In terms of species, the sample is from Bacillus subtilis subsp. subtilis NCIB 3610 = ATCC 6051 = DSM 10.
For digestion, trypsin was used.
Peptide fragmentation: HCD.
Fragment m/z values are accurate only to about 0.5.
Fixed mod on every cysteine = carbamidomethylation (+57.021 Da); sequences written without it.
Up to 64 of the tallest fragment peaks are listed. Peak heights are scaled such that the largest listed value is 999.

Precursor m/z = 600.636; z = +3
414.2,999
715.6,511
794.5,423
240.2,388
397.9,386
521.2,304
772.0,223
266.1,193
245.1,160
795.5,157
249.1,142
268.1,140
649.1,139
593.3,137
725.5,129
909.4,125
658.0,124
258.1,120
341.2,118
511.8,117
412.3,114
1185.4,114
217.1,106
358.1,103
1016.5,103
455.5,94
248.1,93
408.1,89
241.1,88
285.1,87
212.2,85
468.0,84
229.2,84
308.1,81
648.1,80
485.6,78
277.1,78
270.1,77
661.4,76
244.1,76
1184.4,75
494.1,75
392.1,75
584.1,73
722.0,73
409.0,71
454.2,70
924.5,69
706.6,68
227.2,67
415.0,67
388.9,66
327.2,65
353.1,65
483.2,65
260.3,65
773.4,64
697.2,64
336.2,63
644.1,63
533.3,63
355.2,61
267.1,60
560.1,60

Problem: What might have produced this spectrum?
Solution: EQIDEYLDPHRGTVK
Confidence: 0.99

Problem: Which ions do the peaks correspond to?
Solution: y5 = 560.1, y7 = 794.5, y7++ = 397.9, y8 = 909.4, y8++ = 455.5, y9++ = 511.8, y10 = 1185.4, y10++ = 593.3, y11++ = 658.0, y12++ = 715.6, y13++ = 772.0, b2 = 258.1, b5++ = 308.1, y2-NH3 = 229.2, y7-H2O++ = 388.9, b2-H2O = 240.2, b3-H2O = 353.1, y7 isotope = 795.5

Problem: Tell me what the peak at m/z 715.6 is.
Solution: It is y12++ at m/z 715.6: the last 12 residues (DEYLDPHRGTVK), charge 2+.

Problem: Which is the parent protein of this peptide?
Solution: Transcriptional dual regulator GltC (gltC, P20668), residues 80 to 94.